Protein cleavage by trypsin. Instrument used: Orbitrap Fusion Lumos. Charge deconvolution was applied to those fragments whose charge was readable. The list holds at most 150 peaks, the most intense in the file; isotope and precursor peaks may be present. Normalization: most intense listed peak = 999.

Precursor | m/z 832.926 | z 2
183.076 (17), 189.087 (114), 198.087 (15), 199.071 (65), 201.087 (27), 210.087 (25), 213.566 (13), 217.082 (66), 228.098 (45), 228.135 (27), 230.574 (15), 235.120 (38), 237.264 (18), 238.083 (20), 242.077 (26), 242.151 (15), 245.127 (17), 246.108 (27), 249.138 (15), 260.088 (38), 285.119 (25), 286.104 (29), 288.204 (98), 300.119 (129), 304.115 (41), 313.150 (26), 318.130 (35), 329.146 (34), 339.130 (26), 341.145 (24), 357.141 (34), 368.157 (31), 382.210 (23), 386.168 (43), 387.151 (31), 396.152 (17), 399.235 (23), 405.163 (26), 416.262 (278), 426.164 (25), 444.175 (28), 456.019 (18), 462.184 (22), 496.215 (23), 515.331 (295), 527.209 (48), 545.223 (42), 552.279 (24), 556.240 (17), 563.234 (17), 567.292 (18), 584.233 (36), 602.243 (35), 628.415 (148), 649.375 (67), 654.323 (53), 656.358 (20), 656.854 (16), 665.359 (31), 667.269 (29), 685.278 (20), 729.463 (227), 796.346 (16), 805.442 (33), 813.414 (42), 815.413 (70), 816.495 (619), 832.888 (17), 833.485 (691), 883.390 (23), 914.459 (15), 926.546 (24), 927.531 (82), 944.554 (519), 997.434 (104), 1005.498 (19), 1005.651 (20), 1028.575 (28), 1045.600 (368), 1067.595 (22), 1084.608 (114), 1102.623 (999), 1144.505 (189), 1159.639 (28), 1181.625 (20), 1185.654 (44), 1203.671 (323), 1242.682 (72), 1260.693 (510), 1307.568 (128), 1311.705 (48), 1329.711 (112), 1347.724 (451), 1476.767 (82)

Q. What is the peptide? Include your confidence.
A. TSESGTGTQSTIVQLR (confident)

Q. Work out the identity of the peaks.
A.
- 288.204: y2
- 416.262: y3
- 515.331: y4
- 628.415: y5
- 729.463: y6
- 816.495: y7
- 944.554: y8
- 1045.600: y9
- 1102.623: y10
- 1203.671: y11
- 1260.693: y12
- 1347.724: y13
- 1476.767: y14
- 189.087: b2
- 318.130: b3
- 405.163: b4
- 462.184: b5
- 563.234: b6
- 399.235: y3-NH3
- 926.546: y8-H2O
- 927.531: y8-NH3
- 1028.575: y9-NH3
- 1084.608: y10-H2O
- 1185.654: y11-H2O
- 1242.682: y12-H2O
- 1329.711: y13-H2O
- 665.359: y13-H2O(2+)
- 300.119: b3-H2O
- 387.151: b4-H2O
- 444.175: b5-H2O
- 545.223: b6-H2O
- 602.243: b7-H2O
- 199.071: SE-H2O internal
- 217.082: SE internal
- 228.098: SGT-H2O internal
- 228.135: VQ internal
- 242.151: QL internal
- 246.108: SGT internal
- 286.104: SES-H2O internal
- 304.115: SES internal

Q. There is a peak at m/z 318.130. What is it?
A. m/z 318.130 is due to b3, that is, the first 3 residues (TSE), charge 1+.

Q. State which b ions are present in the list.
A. b2, b3, b4, b5 and b6.

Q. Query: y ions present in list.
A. y2, y3, y4, y5, y6, y7, y8, y9, y10, y11, y12, y13 and y14.